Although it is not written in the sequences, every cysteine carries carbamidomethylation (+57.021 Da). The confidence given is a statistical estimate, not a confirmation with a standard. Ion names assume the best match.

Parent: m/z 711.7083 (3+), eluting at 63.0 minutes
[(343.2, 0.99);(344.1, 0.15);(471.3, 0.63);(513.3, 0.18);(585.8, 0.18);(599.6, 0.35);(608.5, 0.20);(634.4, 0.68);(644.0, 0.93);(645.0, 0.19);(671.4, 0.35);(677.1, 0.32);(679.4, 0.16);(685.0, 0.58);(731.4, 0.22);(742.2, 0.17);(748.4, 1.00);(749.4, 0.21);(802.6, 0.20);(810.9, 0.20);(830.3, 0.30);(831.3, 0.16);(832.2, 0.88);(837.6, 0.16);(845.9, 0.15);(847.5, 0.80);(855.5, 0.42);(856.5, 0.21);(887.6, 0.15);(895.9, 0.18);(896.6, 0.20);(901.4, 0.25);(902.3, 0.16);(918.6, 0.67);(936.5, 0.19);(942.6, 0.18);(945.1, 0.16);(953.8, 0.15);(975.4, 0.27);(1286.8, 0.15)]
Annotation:
* 343.2 = y3
* 471.3 = y4
* 634.4 = y5
* 748.4 = y6
* 847.5 = y7
* 810.9 = y15^2+
* 975.4 = y18^2+
* 513.3 = b5
* 671.4 = b7
* 855.5 = b9
* 942.6 = b10
* 608.5 = b12^2+
* 1286.8 = b13
* 644.0 = b13^2+
* 832.2 = b16^2+
* 895.9 = b17^2+
* 731.4 = y6-NH3
* 901.4 = y8-NH3
* 837.6 = b9-H2O
* 599.6 = b12-H2O^2+
* 918.6 = y17^2+ or y8
* 749.4 = y6 M+1
* 856.5 = b9 M+1
* 902.3 = y8-NH3 M+1
Matches:
1. AIIQSGTALSSWAVNYQPAR | confident, 99%
Precursor mass error: +0.8 ppm; Share of listed intensity explained: 75%; Backbone bonds with an ion: 11 of 19; Order not shown by the fragments: A1-I2, I3-S5, G6-T7, A8-L9, S11-W12, P18-R20

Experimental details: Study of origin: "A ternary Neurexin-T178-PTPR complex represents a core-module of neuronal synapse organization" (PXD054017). Species listed for the study: Mus musculus and Rattus norvegicus. The sample: material: brain membrane fraction; genotype: HA-NLGN1 knock-in; treatment: affinity purification with anti-HA-NLGN1; method: Orbitrap Elite, CID top10. Proteins were subjected to digestion with trypsin. Fragment masses are of low resolution, good to about 0.5 m/z.